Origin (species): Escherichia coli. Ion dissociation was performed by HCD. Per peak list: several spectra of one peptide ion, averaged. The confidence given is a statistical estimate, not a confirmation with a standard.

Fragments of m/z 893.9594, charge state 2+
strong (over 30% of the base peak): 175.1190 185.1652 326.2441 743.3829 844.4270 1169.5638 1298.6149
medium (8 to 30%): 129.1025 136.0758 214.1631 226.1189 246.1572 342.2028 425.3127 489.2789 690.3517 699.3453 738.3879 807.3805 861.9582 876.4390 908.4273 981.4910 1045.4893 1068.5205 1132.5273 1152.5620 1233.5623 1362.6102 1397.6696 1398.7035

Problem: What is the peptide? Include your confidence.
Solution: IVLVETSHTGNM[Oxidation]GSVAR
Confidence: high, 99%

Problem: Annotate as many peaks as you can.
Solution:
185.1652 → a2
326.2441 → b3
1298.6149 → y13-CH4SO
175.1190 → y1
1169.5638 → y12-CH4SO
844.4270 → y9-CH4SO
743.3829 → y8-CH4SO
1068.5205 → y11-CH4SO
981.4910 → y10-CH4SO
1397.6696 → y14-CH4SO
1045.4893 → y10
861.9582 → prec-CH4SO 2+
807.3805 → y8
908.4273 → y9
1362.6102 → y13
342.2028 → internal-LVE
489.2789 → y5
1132.5273 → y11
1233.5623 → y12
425.3127 → b4
246.1572 → y2

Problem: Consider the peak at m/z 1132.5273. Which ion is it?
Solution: The identity of the m/z 1132.5273 peak is y11: the last 11 residues (SHTGNMGSVAR), charge 1+.

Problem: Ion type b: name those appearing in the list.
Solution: b3 and b4.

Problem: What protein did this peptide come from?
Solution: tRNA (cytidine/uridine-2'-O-)-methyltransferase TrmJ (trmJ, P0AE01), residues 7 to 23.